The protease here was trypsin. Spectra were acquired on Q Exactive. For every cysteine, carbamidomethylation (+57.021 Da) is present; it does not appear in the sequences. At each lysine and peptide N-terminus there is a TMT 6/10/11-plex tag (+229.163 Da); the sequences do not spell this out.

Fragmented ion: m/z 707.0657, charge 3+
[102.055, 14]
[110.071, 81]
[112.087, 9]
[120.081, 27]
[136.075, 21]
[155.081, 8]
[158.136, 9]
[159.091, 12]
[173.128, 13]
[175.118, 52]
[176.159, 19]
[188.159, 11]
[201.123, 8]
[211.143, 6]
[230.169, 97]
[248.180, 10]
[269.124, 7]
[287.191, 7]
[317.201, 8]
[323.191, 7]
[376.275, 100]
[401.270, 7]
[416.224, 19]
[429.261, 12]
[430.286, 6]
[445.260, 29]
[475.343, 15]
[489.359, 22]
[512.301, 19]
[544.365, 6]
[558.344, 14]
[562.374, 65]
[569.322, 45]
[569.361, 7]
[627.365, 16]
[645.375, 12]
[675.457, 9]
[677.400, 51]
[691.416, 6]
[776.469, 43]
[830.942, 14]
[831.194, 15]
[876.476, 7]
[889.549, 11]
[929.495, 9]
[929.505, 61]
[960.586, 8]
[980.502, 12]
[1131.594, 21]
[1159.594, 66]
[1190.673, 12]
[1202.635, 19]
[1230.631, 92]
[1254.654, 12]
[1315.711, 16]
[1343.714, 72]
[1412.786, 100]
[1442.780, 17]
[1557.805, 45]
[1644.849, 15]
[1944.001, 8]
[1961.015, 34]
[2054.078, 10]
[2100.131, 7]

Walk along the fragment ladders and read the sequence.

The precursor ion at m/z 707.0657 carries charge 3+, so its neutral mass is 2118.175 Da.

y ions, from the C-terminus, starting at water plus a proton (19.018):
y1 376.275: +357.257 = K(+229.16)
y2 475.343: +99.068 = V
y3 562.374: +87.031 = S
y4 677.400: +115.026 = D
y5 776.469: +99.069 = V
y6 889.549: +113.080 = L/I
y7 960.586: +71.037 = A
y9 1190.673: +230.087 = a gap consistent with E + T
Subtract the last y ion from the whole peptide (MH+): 928.51 = a gap of unknown composition

The b series is read from the N-terminus and starts from a proton (1.007):
b1 317.201: +316.194 = S with the terminal +229.16
b2 430.286: +113.085 = L/I
b? 929.505: +499.219 = a gap of unknown composition
b? 1159.594: +230.089 = a gap consistent with E + T, or M + V
b? 1230.631: +71.037 = A
b? 1343.714: +113.083 = L/I
b? 1442.780: +99.066 = V
b? 1557.805: +115.025 = D
b? 1644.849: +87.044 = S
MH+ less water exceeds the last b ion by 456.32, corresponding to a gap consistent with K(+229.16) + V

That gives SL<gap 499.219><gap 230.089>ALVDSVK; these steps do not settle the rest. Each L may be isoleucine.

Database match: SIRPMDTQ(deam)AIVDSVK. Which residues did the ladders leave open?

The gap of 499.219 is RPMD, calculated 499.221.
The gap of 230.089 is TQ(deam), calculated 230.090.
Peptide mass: 2118.176 Da (calculated).

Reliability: 98%
Explained peaks: y1 (376.275) | y2 (475.343) | y3 (562.374) | y4 (677.400) | y5 (776.469) | y6 (889.549) | y7 (960.586) | y9 (1190.673) | b1 (317.201) | b2 (430.286) | b6 (929.505) | b8 (1159.594) | b9 (1230.631) | b10 (1343.714) | b11 (1442.780) | b12 (1557.805) | b13 (1644.849) | y3-H2O (544.365) | b3-NH3 (569.361) | a8 (1131.594) | a9 (1202.635) | a10 (1315.711) | immonium R-NH3 (112.087) | tag ion (230.169)